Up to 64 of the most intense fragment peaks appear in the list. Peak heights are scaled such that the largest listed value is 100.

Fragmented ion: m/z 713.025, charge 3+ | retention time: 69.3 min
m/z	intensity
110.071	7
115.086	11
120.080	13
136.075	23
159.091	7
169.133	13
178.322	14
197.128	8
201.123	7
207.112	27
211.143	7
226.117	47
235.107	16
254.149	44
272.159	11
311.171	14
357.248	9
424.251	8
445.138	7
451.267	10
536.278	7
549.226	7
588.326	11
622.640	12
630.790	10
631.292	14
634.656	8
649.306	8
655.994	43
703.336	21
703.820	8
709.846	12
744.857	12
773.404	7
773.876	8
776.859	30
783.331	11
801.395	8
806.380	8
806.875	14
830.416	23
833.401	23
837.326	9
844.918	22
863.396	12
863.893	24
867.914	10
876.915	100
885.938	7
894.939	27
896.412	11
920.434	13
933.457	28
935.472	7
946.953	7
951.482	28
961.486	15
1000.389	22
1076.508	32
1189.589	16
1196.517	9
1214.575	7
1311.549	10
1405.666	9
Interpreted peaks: H immonium (110.071), Y immonium (136.075), b3-H2O (254.149), b3 (272.159), y3 (451.267), y4 (588.326), y16+++ (622.640), y12++ (703.336), y13-CH4SO++ (744.857), y6 (773.404), y13++ (776.859), y14-CH4SO++ (801.395), y14++ (833.401), y15-CH4SO++ (844.918), y15-H2O++ (867.914), y15++ (876.915), y16++ (933.457), y8 (961.486), y9 (1076.508), y10 (1189.589), y12 (1405.666)
ID: ASLISLM(+15.99)DTIDSTNAHYIR, 99%
Modifications: oxidation on M7; Molecular formula: C91H149N25O32S; Calculated mass: 2136.0521 Da; Bonds covered: 11 of 18; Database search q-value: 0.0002; Neutral mass: 2136.053 Da

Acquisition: The study covers Yarrowia lipolytica and Rhodotorula toruloides. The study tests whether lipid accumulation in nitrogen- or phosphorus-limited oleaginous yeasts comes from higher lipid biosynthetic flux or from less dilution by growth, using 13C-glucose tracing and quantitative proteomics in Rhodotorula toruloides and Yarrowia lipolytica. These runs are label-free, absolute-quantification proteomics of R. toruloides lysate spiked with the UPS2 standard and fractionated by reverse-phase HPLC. Experimental condition: strain: IFO0880; material: cells; method: label-free data-dependent acquisition, Orbitrap Fusion Lumos. The proteins had been digested by trypsin. Fragmented by HCD.